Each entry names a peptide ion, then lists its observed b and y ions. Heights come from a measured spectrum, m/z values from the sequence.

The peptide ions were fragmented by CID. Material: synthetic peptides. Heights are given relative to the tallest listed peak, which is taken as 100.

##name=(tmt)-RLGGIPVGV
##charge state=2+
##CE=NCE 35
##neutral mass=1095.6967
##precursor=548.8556
m/z	intensità	assegnazione
175.1077	2	y(2)+
274.1761	7	y(3)+
307.2028	5	b(4)++
363.7448	5	b(5)++
371.2289	18	y(4)+
386.2713	4	b(1)+
412.2712	39	b(6)++
461.8054	46	b(7)++
484.3130	2	y(5)+
490.3161	45	b(8)++
499.3554	100	b(2)+
541.3344	1	y(6)+
613.3983	4	b(4)+
711.4399	1	y(8)+
726.4824	33	b(5)+
823.5352	4	b(6)+
922.6036	6	b(7)+
979.6250	2	b(8)+

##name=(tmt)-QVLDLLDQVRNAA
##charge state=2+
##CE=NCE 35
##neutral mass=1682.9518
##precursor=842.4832
m/z	intensità	assegnazione
329.6852	3	y(6)++
358.2288	16	b(1)+
431.2361	4	y(4)+
443.7407	4	y(8)++
457.2972	12	b(2)+
530.3045	5	y(5)+
570.3813	21	b(3)+
614.3383	6	y(11)++
658.3631	50	y(6)+
663.8724	4	y(12)++
685.4082	75	b(4)+
705.4193	27	b(10)++
762.4408	64	b(11)++
773.3900	13	y(7)+
797.9594	100	b(12)++
798.4922	69	b(5)+
886.4741	9	y(8)+
911.5764	14	b(6)+
999.5582	53	y(9)+
1026.6033	49	b(7)+
1114.5851	17	y(10)+
1154.6619	7	b(8)+
1227.6692	19	y(11)+
1253.7302	4	b(9)+
1326.7375	12	y(12)+

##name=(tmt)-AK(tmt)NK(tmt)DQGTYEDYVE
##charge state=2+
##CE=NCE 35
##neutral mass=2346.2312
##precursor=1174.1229
m/z	intensità	assegnazione
658.4652	2	b(2)+
715.4401	3	b(7)++
765.9640	3	b(8)++
772.5081	2	b(3)+
847.4957	4	b(9)++
912.0170	16	b(10)++
918.3727	2	y(7)+
969.5304	100	b(11)++
1024.0228	2	y(13)++
1051.0621	16	b(12)++
1100.5963	28	b(13)++
1103.4528	4	y(9)+
1129.7660	6	b(4)+
1244.7930	24	b(5)+
1372.8516	2	b(6)+

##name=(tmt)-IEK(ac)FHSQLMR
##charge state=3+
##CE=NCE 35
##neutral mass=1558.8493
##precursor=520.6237
m/z	intensità	assegnazione
175.1190	11	y(1)+
274.1547	1	y(4)++
306.1594	5	y(2)+
317.6707	1	y(5)++
321.7048	6	b(3)++
343.2543	5	b(1)+
386.2001	34	y(6)++
395.2390	4	b(4)++
419.2435	11	y(3)+
459.7343	6	y(7)++
463.7685	57	b(5)++
472.2969	18	b(2)+
507.2845	31	b(6)++
544.7871	14	y(8)++
547.3021	25	y(4)+
571.3138	26	b(7)++
609.3084	7	y(9)++
627.8558	49	b(8)++
634.3341	100	y(5)+
642.4024	55	b(3)+
693.3761	24	b(9)++
771.3930	31	y(6)+
789.4708	54	b(4)+
918.4614	5	y(7)+
926.5297	2	b(5)+

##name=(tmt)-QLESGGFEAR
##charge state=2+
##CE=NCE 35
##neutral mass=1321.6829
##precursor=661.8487
m/z	intensità	assegnazione
246.1561	41	y(2)+
358.2288	27	b(1)+
375.1987	2	y(3)+
471.3128	14	b(2)+
522.2671	1	y(4)+
579.2885	3	y(5)+
600.3555	38	b(3)+
636.3100	8	y(6)+
687.3875	8	b(4)+
723.3420	40	y(7)+
744.4089	6	b(5)+
801.4304	19	b(6)+
852.3846	19	y(8)+
948.4988	21	b(7)+
965.4687	39	y(9)+
1077.5414	100	b(8)+
1148.5785	17	b(9)+

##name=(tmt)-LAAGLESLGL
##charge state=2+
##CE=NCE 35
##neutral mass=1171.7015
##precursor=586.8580
m/z	intensità	assegnazione
302.2074	29	y(3)+
343.2543	43	b(1)+
389.2395	43	y(4)+
414.2914	14	b(2)+
485.3285	29	b(3)+
518.2820	29	y(5)+
542.3500	14	b(4)+
655.4340	43	b(5)+
759.4247	14	y(8)+
784.4766	71	b(6)+
830.4618	14	y(9)+
871.5087	100	b(7)+
984.5927	43	b(8)+
1041.6141	71	b(9)+

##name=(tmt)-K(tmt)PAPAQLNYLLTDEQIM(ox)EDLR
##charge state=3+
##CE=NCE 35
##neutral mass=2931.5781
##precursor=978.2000
m/z	intensità	assegnazione
288.2030	7	y(2)+
378.2626	2	b(3)++
403.2299	4	y(3)+
462.3076	2	b(5)++
525.2502	1	y(8)++
526.3369	19	b(6)++
532.2725	5	y(4)+
582.8789	23	b(7)++
587.4281	15	b(1)+
639.9003	39	b(8)++
679.3079	15	y(5)+
689.8296	3	y(11)++
721.4320	100	b(9)++
746.3716	4	y(12)++
755.5180	12	b(3)+
777.9741	70	b(10)++
792.3920	12	y(6)+
827.9033	1	y(13)++
834.5161	98	b(11)++
884.9247	22	y(14)++
885.0399	30	b(12)++
920.4506	11	y(7)+
923.6078	4	b(5)+
941.4667	3	y(15)++
942.5534	40	b(13)++
1007.0747	14	b(14)++
1049.4932	16	y(8)+
1051.6664	9	b(6)+
1071.1040	33	b(15)++
1089.5410	5	y(18)++
1125.0596	1	y(19)++
1127.6460	31	b(16)++
1164.5201	27	y(9)+
1173.5859	5	y(20)++
1201.1637	30	b(17)++
1265.5677	56	y(10)+
1278.7935	5	b(8)+
1323.1985	26	b(19)++
1378.6519	28	y(11)+
1379.7405	30	b(20)++
1441.8568	5	b(9)+
1491.7360	12	y(12)+
1554.9408	3	b(10)+
1654.7993	3	y(13)+
1668.0249	2	b(11)+
1768.8422	4	y(14)+

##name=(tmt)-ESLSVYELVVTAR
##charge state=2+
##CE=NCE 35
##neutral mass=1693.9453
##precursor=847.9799
m/z	intensità	assegnazione
246.1561	1	y(2)+
329.7159	6	y(6)++
347.2037	7	y(3)+
359.2128	37	b(1)+
446.2448	54	b(2)+
475.7689	2	y(8)++
545.3406	12	y(5)+
559.3289	41	b(3)+
625.3611	9	y(11)++
646.3609	74	b(4)+
658.4246	51	y(6)+
668.8772	1	y(12)++
745.4293	77	b(5)+
787.4672	24	y(7)+
908.4927	27	b(6)+
950.5306	100	y(8)+
1037.5353	79	b(7)+
1049.5990	45	y(9)+
1136.6310	79	y(10)+
1150.6193	41	b(8)+
1249.6877	71	b(9)+
1336.7471	65	y(12)+
1348.7561	23	b(10)+
1449.8038	7	b(11)+
1520.8409	9	b(12)+

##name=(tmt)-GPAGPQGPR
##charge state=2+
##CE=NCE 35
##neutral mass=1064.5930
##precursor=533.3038
m/z	intensità	assegnazione
175.1190	10	y(1)+
229.1295	3	y(4)++
272.1717	6	y(2)+
287.1917	36	b(1)+
329.1932	7	y(3)+
341.6852	1	y(7)++
384.2444	3	b(2)+
390.2116	8	y(8)++
455.2816	38	b(3)+
457.2518	7	y(4)+
512.3030	100	b(4)+
554.3045	7	y(5)+
609.3558	3	b(5)+
611.3260	20	y(6)+
682.3631	6	y(7)+
737.4144	70	b(6)+
779.4158	63	y(8)+
794.4358	55	b(7)+
891.4886	10	b(8)+

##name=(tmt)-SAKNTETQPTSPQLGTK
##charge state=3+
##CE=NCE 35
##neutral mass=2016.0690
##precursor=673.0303
m/z	intensità	assegnazione
248.1605	2	y(2)+
305.1819	3	y(3)+
315.6923	1	b(4)++
317.2022	2	b(1)+
366.2161	1	b(5)++
388.2393	7	b(2)+
418.2660	5	y(4)+
430.7374	6	b(6)++
464.7585	9	y(9)++
481.2612	5	b(7)++
516.3343	5	b(3)+
528.7878	2	y(10)++
545.2905	22	b(8)++
546.3246	4	y(5)+
579.3117	2	y(11)++
593.8169	7	b(9)++
630.3773	4	b(4)+
643.3774	14	y(6)+
643.8329	6	y(12)++
687.8568	3	b(11)++
730.4094	8	y(7)+
731.4249	6	b(5)+
736.3831	1	b(12)++
800.4124	5	b(13)++
831.4570	7	y(8)+
856.9545	4	b(14)++
860.4675	10	b(6)+
885.4652	2	b(15)++
928.5098	100	y(9)+
935.9890	2	b(16)++
961.5152	4	b(7)+
1056.5684	3	y(10)+
1089.5737	6	b(8)+
1157.6161	6	y(11)+

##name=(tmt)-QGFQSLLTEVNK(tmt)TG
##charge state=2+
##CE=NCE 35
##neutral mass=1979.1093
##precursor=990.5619
m/z	intensità	assegnazione
358.2288	14	b(1)+
415.2502	8	b(2)+
534.3448	24	y(3)+
545.8189	4	y(8)++
562.3187	20	b(3)+
602.3610	4	y(9)++
645.8770	10	y(10)++
648.3878	37	y(4)+
690.3773	43	b(4)+
747.4562	35	y(5)+
777.4092	31	b(5)+
783.4404	8	y(12)++
811.9512	18	y(13)++
876.4988	35	y(6)+
890.4933	73	b(6)+
902.5221	96	b(12)++
953.0460	100	b(13)++
977.5465	29	y(7)+
1003.5774	33	b(7)+
1090.6306	53	y(8)+
1104.6251	22	b(8)+
1203.7146	20	y(9)+
1233.6677	29	b(9)+
1290.7467	31	y(10)+
1332.7361	24	b(10)+
1418.8052	16	y(11)+
1446.7791	12	b(11)+
1565.8737	12	y(12)+
1622.8951	25	y(13)+

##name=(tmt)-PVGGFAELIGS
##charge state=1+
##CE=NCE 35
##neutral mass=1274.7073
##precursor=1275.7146
m/z	intensità	assegnazione
426.2914	5	b(2)+
483.3128	3	b(3)+
540.3343	4	b(4)+
687.4027	12	b(5)+
758.4398	14	b(6)+
887.4824	51	b(7)+
1000.5665	81	b(8)+
1113.6505	100	b(9)+
1170.6720	42	b(10)+